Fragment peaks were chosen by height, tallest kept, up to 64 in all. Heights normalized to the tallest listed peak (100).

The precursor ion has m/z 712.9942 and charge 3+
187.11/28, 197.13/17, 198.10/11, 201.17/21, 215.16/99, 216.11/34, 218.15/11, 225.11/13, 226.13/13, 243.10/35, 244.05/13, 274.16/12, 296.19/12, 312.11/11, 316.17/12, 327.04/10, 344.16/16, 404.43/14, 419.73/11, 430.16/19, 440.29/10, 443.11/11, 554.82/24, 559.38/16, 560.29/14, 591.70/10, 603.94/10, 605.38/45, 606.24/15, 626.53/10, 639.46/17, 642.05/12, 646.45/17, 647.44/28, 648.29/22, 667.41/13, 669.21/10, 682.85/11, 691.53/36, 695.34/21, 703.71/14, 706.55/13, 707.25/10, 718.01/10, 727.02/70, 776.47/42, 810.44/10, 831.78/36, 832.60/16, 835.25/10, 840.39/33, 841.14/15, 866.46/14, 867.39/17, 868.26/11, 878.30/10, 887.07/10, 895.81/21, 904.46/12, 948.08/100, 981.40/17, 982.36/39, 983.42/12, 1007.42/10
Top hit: EISQQVASWTEDDEDTRK
Assignment confidence: 0.99
Close rivals: none
PTMs: none; Monoisotopic mass: 2135.9607 Da; Error: +0.0 ppm; Cleavages seen: 9 of 17; Protein match: Peroxisomal N(1)-acetyl-spermine/spermidine oxidase (Paox, Q8C0L6); Residues: 154-171; Organism: Mus musculus; Precursor neutral mass: 2135.961 Da; Order taken from the database: E1-I2, S8-T10, D12-D15, T16-K18
Explained peaks:
- 215.16: a2+
- 225.11: b2-H2O+
- 243.10: b2+
- 312.11: b3-H2O+
- 404.43: y3+
- 667.41: b6-H2O+
- 691.53: y11++
- 707.25: parent-H2O+++
- 727.02: y12++
- 776.47: y13++
- 840.39: y14++
- 867.39: b15++
- 878.30: y7+
- 904.46: y15++
- 948.08: y16++
- 1007.42: y8+

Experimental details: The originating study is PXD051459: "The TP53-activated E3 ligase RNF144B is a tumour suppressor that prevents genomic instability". Species: Mus musculus. Experimental condition: material: oncogene-expressing (E1A, HRas G12V) mouse embryonic fibroblasts; genotype: Rnf144b knockdown (shRNA); medium: DMEM with 10% FBS. The proteins were cleaved with trypsin. Mass spectrometer: Orbitrap Eclipse. Fragmentation method: HCD. MS2 resolution: low (0.5 m/z tolerance).